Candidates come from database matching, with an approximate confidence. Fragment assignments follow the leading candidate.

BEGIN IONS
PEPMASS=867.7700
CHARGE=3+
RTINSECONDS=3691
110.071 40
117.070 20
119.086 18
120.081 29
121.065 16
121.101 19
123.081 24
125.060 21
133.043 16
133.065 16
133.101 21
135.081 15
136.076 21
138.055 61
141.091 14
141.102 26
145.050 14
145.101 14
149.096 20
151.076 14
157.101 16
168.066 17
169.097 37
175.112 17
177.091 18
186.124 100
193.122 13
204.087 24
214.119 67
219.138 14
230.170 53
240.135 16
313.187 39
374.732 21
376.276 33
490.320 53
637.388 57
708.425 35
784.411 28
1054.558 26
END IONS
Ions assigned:
376.276  y1 +K(tmt)
490.320  y2 +N
637.388  y3 +F
708.425  y4 +A
1054.558  y7 +SVC(cam)
214.119  b2 +NV
313.187  b3 +V
186.124  a2
110.071  immonium H
120.081  immonium F
133.043  immonium C(cam)
136.076  immonium Y
230.170  tag ion
Ranked matches:
1) NVVFVDMGHSAYQVSVC(cam)AFNK(tmt)	strong, 90%
Mods: carbamidomethylation on C17 and a TMT 6/10/11-plex tag on K21
Formula: C113[13C]4H178N29[15N]O33S2
Mass error: +6.3 ppm
Share of listed intensity explained: 51%
Backbone bonds with an ion: 7 of 20
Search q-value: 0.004
Protein match: Heat shock 70 kDa protein 4 (Hspa4, Q61316)
Location: 197-217
Measured neutral mass: 2600.288 Da

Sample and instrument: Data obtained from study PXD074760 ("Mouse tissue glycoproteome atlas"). Source organism: Mus musculus. The sample: strain: C57BL/6N; material: small intestine; extract: glycopeptide enriched (ZIC-HILIC); sex: 5 male and 5 female mice plus pooled reference in one TMT set. enzyme=trypsin. Instrument: Orbitrap Exploris 240, HCD.